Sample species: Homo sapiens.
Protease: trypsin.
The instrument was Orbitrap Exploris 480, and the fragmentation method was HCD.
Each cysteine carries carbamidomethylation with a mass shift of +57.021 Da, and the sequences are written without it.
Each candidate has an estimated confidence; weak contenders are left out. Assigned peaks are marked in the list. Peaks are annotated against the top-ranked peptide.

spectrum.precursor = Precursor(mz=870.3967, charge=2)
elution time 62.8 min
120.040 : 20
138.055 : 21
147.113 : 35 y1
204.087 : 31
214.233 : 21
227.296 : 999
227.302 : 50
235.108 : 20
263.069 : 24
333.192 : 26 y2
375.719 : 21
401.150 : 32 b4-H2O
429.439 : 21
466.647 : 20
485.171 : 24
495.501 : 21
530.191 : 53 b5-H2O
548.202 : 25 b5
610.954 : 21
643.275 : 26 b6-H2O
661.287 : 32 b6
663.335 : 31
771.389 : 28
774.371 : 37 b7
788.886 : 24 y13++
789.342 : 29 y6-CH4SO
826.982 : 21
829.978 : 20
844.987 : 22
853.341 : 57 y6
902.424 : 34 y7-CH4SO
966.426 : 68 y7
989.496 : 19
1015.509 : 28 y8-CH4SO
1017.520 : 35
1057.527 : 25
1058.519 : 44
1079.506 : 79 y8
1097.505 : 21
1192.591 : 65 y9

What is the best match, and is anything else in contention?
1. M(diox)GPTELLIEM(ox)EDWK, probability 0.90

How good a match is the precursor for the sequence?
theoretical_mz=870.3970; error=-0.3 ppm.

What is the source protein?
Fibrinogen beta chain (FGB, P02675), residues 335 to 348.

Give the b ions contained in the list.
b5, b6 and b7.